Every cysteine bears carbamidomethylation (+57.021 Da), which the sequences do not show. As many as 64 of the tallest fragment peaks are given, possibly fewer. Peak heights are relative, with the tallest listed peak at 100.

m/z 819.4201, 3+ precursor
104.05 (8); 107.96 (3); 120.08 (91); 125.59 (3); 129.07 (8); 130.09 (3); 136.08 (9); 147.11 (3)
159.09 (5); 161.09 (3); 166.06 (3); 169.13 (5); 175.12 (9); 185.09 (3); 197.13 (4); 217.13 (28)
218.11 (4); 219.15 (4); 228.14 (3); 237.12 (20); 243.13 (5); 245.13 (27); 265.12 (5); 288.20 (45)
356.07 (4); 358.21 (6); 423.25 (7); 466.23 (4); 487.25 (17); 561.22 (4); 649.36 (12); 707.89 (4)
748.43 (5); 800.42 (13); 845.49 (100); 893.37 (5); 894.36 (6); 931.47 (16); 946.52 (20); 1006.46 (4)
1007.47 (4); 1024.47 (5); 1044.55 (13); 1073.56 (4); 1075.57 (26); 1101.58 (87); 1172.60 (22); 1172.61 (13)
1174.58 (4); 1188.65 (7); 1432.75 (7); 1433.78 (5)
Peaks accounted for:
y1 175.12
y2 288.20
y5 649.36
y6 748.43
y7 845.49
y7^2 423.25
y8 946.52
y9 1075.57
y10 1188.65
b2 265.12
b10 1024.47
y12-H2O^2 707.89
b6-H2O 561.22
b9-H2O 893.37
b9-NH3 894.36
b10-H2O 1006.46
a2 237.12
GA internal 129.07
PV-CO internal 169.13
PV internal 197.13
PF-CO internal 217.13
LE internal 243.13
PF internal 245.13
IPF internal 358.21
PFLE internal 487.25
F immonium 120.08
Y immonium 136.08
Best match: TYGEGANFAIPFLETPVVFDIR
Confidence in the match: very likely, 90%
Molecular formula: C116H170N26O33
Precursor error: -1.6 ppm
Matched intensity: 67%
Precursor neutral mass: 2455.238 Da

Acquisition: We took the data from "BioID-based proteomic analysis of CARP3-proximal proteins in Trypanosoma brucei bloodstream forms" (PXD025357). Material from Trypanosoma brucei was analysed. Conditions of this sample: material: cells; time: bloodstream form. The digest was prepared with trypsin. The mass spectrometer was Q Exactive. Fragment peaks have been charge-reduced to 1+ wherever their charge could be determined.